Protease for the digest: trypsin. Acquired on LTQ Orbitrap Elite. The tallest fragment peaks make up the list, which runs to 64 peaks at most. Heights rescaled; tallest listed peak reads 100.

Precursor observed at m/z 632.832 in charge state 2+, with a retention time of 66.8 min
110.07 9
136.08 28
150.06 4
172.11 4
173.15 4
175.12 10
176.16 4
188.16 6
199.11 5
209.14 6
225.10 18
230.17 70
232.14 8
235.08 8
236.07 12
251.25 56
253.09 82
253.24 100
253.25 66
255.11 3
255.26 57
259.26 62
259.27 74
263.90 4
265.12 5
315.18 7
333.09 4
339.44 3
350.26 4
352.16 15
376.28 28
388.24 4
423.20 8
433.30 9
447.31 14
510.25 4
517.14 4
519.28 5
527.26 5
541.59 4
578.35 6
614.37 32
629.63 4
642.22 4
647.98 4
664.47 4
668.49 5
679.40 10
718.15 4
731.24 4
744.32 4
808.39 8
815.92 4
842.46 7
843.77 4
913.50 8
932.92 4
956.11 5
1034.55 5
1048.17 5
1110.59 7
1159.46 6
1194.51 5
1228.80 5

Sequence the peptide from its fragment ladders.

Precursor record: m/z 632.832 | charge 2+ | neutral mass 1263.649 Da.

The y series is read from the C-terminus and starts from water plus a proton (19.018):
y1 376.28: +357.26 = K(+229.16)
y2 447.31: +71.03 = A
y3 578.35: +131.04 = M
y4 679.40: +101.05 = T
y5 842.46: +163.06 = Y
y6 913.50: +71.04 = A
Difference between MH+ and the last y ion: 351.16 = a gap of unknown composition

From the N-terminus, the b series, with one proton (1.007) as its origin:
b2 253.09: +252.08 = possibly D + H (order not shown)
b3 352.16: +99.07 = V
b4 423.20: +71.04 = A

Putting the steps together: (252.08 Da)VAYTMAK(+229.16). This is not a full sequence.

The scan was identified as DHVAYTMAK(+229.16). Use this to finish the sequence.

- DH: calculated 252.086, observed 252.08
The whole peptide comes to 1263.648 Da, against 1263.649 measured.

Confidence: almost certain
Ion assignments: b2 253.09, tag ion 230.17, y1 376.28, Imm-Y 136.08, a2 225.10, b3 352.16, y2 447.31, y4 679.40, Imm-H 110.07, b4 423.20, y6 913.50, b2-H2O 235.08, y5 842.46, y3 578.35